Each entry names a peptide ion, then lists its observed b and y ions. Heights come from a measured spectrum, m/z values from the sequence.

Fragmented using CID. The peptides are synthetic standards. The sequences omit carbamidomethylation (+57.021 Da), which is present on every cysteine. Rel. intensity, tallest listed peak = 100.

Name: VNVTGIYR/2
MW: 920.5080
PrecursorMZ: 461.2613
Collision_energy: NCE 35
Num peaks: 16
175.119 3 y1
214.119 62 b2
305.171 1 y5 2+
313.187 37 b3
338.182 12 y2
354.706 2 y6 2+
411.727 4 y7 2+
414.235 21 b4
451.266 7 y3
471.256 1 b5
508.288 62 y4
584.340 5 b6
609.336 100 y5
708.404 85 y6
747.404 2 b7
822.447 8 y7

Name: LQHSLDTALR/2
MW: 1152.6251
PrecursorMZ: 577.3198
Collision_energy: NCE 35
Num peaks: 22
175.119 1 y1
242.150 6 b2
288.161 1 y5 2+
288.203 1 y2
290.166 1 b5 2+
359.240 1 y3
379.209 9 b3
388.219 1 y7 2+
398.203 1 b7 2+
456.749 100 y8 2+
460.288 16 y4
466.241 3 b4
490.264 2 b9 2+
520.778 3 y9 2+
688.399 11 y6
694.352 8 b6
775.431 25 y7
795.400 1 b7
866.437 2 b8
912.490 35 y8
979.521 3 b9
1040.548 1 y9

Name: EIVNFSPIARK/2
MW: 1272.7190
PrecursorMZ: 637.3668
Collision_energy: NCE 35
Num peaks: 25
243.134 13 b2
292.698 2 y5 2+
303.214 5 y2
336.214 1 y6 2+
342.202 9 b3
374.251 8 y3
409.748 6 y7 2+
456.245 16 b4
466.769 29 y8 2+
487.335 4 y4
516.303 100 y9 2+
564.314 6 b10 2+
572.846 27 y10 2+
584.388 50 y5
603.314 20 b5
671.420 74 y6
690.346 6 b6
787.398 2 b7
818.488 37 y7
900.483 2 b8
932.531 45 y8
971.520 1 b9
1031.600 20 y9
1127.621 11 b10
1144.684 1 y10

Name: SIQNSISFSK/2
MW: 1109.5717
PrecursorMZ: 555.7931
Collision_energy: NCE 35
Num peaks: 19
201.123 49 b2
234.145 27 y2
291.168 4 y5 2+
329.182 33 b3
381.213 44 y3
443.225 39 b4
455.735 100 y8 2+
468.245 88 y4
512.277 38 y9 2+
530.257 18 b5
581.329 20 y5
643.341 14 b6
668.361 37 y6
730.373 12 b7
782.404 55 y7
877.441 24 b8
910.463 84 y8
964.473 19 b9
1023.547 1 y9

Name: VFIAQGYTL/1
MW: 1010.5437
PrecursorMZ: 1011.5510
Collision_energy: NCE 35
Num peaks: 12
360.228 4 b3
396.213 1 y3
431.265 11 b4
453.234 2 y4
559.324 22 b5
581.293 30 y5
616.345 17 b6
652.330 36 y6
765.414 18 y7
779.409 100 b7
880.456 65 b8
912.483 1 y8

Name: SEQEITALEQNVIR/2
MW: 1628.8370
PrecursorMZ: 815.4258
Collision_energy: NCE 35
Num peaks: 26
288.203 15 y2
345.140 3 b3
387.271 7 y3
436.253 1 y7 2+
471.772 1 y8 2+
474.183 15 b4
501.314 35 y4
587.267 32 b5
629.373 49 y5
643.359 1 y11 2+
688.315 21 b6
707.388 20 y12 2+
758.416 100 y6
759.352 55 b7
871.500 67 y7
872.436 73 b8
942.537 50 y8
1001.479 34 b9
1043.584 98 y9
1129.537 19 b10
1156.668 13 y10
1243.580 11 b11
1285.711 7 y11
1342.649 26 b12
1413.770 1 y12
1455.733 21 b13

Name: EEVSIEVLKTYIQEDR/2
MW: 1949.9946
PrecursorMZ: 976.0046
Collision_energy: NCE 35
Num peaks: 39
290.146 3 y2
358.161 4 b3
419.188 2 y3
445.193 1 b4
514.287 1 b9 2+
547.247 10 y4
558.277 3 b5
583.314 1 y9 2+
632.848 2 y10 2+
646.343 1 b11 2+
660.331 15 y5
687.320 7 b6
697.370 6 y11 2+
702.885 1 b12 2+
753.912 7 y12 2+
766.914 1 b13 2+
786.388 6 b7
797.428 22 y13 2+
823.394 35 y6
831.435 1 b14 2+
846.962 36 y14 2+
888.949 1 b15 2+
899.472 6 b8
911.483 12 y15 2+
924.442 100 y7
1027.567 3 b9
1052.537 76 y8
1128.615 10 b10
1165.621 72 y9
1264.690 41 y10
1291.678 3 b11
1393.732 47 y11
1404.762 5 b12
1506.816 5 y12
1532.821 2 b13
1593.848 8 y13
1661.863 5 b14
1692.917 1 y14
1776.890 12 b15

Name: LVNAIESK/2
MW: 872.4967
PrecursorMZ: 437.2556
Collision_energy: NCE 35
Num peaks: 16
147.113 1 y1
213.160 28 b2
234.145 5 y2
238.639 1 y4 2+
274.158 1 y5 2+
327.203 3 b3
331.179 2 y6 2+
363.187 3 y3
398.240 5 b4
476.271 9 y4
511.324 3 b5
547.309 6 y5
640.366 3 b6
661.352 100 y6
727.398 3 b7
760.420 4 y7

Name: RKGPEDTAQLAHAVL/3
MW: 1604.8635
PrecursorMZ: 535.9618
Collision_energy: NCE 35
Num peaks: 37
220.137 1 y4 2+
220.142 1 b4 2+
231.170 1 y2
284.664 1 b5 2+
285.203 1 b2
302.207 1 y3
312.197 1 y6 2+
342.177 5 b6 2+
342.225 5 b3
376.227 1 y7 2+
392.701 2 b7 2+
411.745 1 y8 2+
428.220 5 b8 2+
439.266 2 y4
439.278 2 b4
462.269 1 y9 2+
492.249 100 b9 2+
510.303 4 y5
548.791 4 b10 2+
568.320 1 b5
584.304 4 y11 2+
584.309 4 b11 2+
623.388 3 y6
652.839 5 b12 2+
683.347 2 b6
688.357 27 b13 2+
737.892 54 b14 2+
751.446 3 y7
784.395 1 b7
822.483 1 y8
855.432 1 b8
923.531 2 y9
983.490 1 b9
1038.558 1 y10
1096.575 1 b10
1167.600 1 y11
1167.612 1 b11

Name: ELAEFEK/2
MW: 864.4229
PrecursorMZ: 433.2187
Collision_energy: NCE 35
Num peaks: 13
147.113 8 y1
243.134 2 b2
276.155 16 y2
312.155 12 y5 2+
314.171 1 b3
368.697 1 y6 2+
423.224 100 y3
443.214 1 b4
552.266 37 y4
590.282 1 b5
623.304 32 y5
719.325 1 b6
736.388 1 y6

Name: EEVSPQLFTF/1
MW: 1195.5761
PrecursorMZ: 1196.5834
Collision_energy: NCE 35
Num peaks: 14
358.161 1 b3
414.202 1 y3
445.193 1 b4
527.286 2 y4
542.246 1 b5
655.345 2 y5
670.304 7 b6
752.398 100 y6
783.388 37 b7
839.430 38 y7
930.457 92 b8
938.498 9 y8
1031.504 64 b9
1067.541 1 y9

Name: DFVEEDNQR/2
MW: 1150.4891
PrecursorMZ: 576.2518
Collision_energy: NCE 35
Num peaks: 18
175.119 4 y1
263.103 47 b2
303.178 5 y2
331.149 1 y5 2+
362.171 33 b3
395.670 2 y6 2+
417.220 10 y3
445.204 45 y7 2+
491.214 20 b4
518.738 4 y8 2+
532.247 26 y4
620.256 12 b5
661.290 45 y5
735.283 6 b6
790.333 100 y6
849.326 3 b7
889.401 41 y7
977.385 5 b8

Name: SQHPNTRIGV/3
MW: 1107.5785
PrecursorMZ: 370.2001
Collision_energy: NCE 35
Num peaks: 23
118.086 2 y1
175.108 3 y2
177.082 1 b3 2+
216.098 6 b2
273.174 1 y5 2+
282.630 4 b5 2+
288.192 10 y3
330.195 1 y6 2+
333.154 2 b6 2+
353.157 55 b3
378.722 100 y7 2+
411.204 10 b7 2+
444.293 7 y4
447.251 50 y8 2+
450.210 1 b4
467.746 6 b8 2+
496.257 18 b9 2+
511.281 14 y9 2+
545.341 10 y5
564.253 1 b5
659.383 5 y6
756.436 3 y7
821.401 1 b7